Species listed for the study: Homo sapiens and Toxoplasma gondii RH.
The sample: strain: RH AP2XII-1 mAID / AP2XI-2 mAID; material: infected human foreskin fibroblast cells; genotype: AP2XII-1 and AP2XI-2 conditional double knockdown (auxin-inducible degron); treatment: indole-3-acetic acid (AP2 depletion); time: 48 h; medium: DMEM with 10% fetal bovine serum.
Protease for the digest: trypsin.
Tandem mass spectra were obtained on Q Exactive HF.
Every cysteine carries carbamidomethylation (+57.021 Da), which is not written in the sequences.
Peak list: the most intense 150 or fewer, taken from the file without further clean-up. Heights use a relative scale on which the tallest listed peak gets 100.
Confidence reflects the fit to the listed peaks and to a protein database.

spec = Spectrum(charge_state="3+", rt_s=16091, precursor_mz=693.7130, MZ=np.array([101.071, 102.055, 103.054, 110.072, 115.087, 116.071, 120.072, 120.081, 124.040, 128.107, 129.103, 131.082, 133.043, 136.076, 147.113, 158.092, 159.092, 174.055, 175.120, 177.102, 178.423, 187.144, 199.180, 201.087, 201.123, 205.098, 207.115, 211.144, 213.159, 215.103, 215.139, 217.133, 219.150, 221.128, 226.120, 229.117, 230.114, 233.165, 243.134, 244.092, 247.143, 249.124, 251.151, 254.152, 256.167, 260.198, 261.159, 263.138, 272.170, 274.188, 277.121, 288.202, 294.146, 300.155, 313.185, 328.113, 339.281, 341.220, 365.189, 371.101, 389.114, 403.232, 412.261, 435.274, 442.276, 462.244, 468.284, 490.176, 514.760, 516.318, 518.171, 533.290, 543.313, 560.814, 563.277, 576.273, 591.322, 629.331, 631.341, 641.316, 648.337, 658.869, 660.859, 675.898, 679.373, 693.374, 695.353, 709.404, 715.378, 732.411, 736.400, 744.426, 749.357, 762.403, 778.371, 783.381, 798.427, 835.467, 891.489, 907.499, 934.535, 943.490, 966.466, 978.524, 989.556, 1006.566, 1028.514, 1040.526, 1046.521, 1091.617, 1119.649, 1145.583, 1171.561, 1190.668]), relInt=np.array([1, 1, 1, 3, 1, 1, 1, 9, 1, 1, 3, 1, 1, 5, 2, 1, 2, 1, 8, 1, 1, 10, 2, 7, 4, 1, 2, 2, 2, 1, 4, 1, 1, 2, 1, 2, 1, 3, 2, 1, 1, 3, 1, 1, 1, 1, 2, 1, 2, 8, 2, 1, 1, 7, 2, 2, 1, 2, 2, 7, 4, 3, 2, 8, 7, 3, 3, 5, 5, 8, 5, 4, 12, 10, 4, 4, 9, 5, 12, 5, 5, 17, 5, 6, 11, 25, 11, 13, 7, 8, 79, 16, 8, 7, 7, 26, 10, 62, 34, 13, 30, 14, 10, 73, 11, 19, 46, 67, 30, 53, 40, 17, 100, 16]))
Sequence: VYGGKPDDITVVVGYIIDR 0.99
Modifications: none; Monoisotopic mass: 2078.1048 Da; Bonds covered: 9 of 18; Source protein: Protein phosphatase (BN1205_040690, B9QKL4); Protein's organism: Toxoplasma gondii; Neutral mass: 2078.117 Da
Marked peaks:
mz,ion
736.40,y6
835.47,y7
1028.51,b10-H2O
934.54,y8
1046.52,b10
1145.58,b11
679.37,y5
175.12,y1
516.32,y4
136.08,Imm-Y
514.76,b10-H2O^2
641.32,int(PDDITV)
403.23,y3
328.11,int(PDD)
158.09,y1-NH3
263.14,b2
256.17,int(VVG)